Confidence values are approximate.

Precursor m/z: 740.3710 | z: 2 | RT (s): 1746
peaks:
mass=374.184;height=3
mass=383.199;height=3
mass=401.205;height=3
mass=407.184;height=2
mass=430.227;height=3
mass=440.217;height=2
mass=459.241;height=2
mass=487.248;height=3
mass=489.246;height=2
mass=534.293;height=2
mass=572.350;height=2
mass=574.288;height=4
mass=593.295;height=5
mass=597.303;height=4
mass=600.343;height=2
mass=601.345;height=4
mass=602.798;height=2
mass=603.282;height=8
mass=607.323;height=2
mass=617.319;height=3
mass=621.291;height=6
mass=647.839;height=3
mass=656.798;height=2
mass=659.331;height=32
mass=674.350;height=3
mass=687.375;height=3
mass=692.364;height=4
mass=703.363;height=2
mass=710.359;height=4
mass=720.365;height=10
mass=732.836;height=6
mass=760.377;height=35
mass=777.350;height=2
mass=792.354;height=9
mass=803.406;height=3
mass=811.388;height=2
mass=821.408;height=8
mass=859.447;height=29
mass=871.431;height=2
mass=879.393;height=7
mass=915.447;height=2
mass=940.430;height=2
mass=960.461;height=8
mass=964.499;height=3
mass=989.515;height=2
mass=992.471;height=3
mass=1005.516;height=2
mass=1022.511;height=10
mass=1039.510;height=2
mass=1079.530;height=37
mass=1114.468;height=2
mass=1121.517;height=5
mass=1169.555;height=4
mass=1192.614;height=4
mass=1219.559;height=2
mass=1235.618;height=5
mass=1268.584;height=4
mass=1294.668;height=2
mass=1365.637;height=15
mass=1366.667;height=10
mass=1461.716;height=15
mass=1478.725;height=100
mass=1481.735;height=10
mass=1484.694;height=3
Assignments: 1079.53: y9 | 760.38: y6 | 659.33: y5 | 859.45: y7 | 1022.51: y8 | 720.37: b7 | 603.28: b6-H2O | 821.41: b8 | 621.29: b6 | 593.30: a6 | 692.36: a7 | 1192.61: y10 | 401.21: b4 | 430.23: y7(2+) | 383.20: b4-H2O | 440.22: b5-H2O
Putative IDs:
1. GETLGYVTPWNSR (0.99)
Precursor mass error: +8.1 ppm; Bonds covered: 6 of 12; Neutral mass: 1478.727 Da

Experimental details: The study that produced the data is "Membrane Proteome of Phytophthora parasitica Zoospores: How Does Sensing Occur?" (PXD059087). The sample was prepared from Phytophthora nicotianae. Experimental condition: material: zoospore flagella membrane fraction; time: zoospore stage; medium: V8 liquid medium, then 2% water agar for 7 days, zoospores released in water; extract: membrane-enriched (Mem-PER), SDS-PAGE gel band in-gel tryptic digest. Proteins were digested with trypsin. Run on timsTOF Pro.